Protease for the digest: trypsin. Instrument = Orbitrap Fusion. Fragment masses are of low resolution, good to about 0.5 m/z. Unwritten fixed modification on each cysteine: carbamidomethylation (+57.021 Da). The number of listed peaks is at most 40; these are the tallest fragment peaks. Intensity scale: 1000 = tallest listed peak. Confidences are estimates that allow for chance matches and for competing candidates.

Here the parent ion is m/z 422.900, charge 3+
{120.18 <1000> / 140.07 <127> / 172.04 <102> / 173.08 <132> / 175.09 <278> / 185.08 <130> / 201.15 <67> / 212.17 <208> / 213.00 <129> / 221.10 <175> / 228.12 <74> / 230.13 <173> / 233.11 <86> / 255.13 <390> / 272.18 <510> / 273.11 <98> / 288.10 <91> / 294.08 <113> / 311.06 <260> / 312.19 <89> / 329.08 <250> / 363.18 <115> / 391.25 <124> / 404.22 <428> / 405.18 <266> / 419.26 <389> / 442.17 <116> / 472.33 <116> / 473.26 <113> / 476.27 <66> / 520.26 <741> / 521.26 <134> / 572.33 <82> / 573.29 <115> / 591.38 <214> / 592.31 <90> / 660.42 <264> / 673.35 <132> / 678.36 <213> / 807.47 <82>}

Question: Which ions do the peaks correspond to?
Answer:
175.09  y1
272.18  y2
419.26  y3
520.26  y4
591.38  y5
678.36  y6
230.13  b2
442.17  b4
255.13  y2-NH3
201.15  y3-H2O++
573.29  y5-H2O
807.47  y7-H2O
404.22  y7-H2O++
212.17  b2-H2O
572.33  b5-NH3
120.18  immonium F
521.26  y4 iso1
592.31  y5 iso1

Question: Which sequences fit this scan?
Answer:
#1 QTVLFSATFPR (almost certain)

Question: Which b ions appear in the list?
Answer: b2 and b4.